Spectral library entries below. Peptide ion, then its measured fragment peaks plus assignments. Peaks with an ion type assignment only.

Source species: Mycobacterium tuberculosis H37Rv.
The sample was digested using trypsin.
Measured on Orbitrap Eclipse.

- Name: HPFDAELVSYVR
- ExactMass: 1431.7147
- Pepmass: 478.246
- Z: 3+
peak_mz rel_int Ion
110.071 8.4 immonium H
120.081 12.0 immonium F
136.075 10.0 immonium Y
175.119 27.5 y1
187.107 6.1 internal VS
235.119 19.4 b2
257.162 9.1 y2-NH3
274.188 10.0 y2
360.153 7.4 internal PFD
364.178 11.2 b3-H2O
437.252 18.7 y3
524.284 100.0 y4
550.244 5.5 b5-H2O
560.235 7.5 internal PFDAE
568.256 13.2 b5
623.354 47.6 y5
679.286 22.4 b6-H2O
697.296 40.0 b6
736.438 8.2 y6
782.383 9.0 a7
792.372 12.6 b7-H2O
810.380 21.6 b7
Match probability: 0.99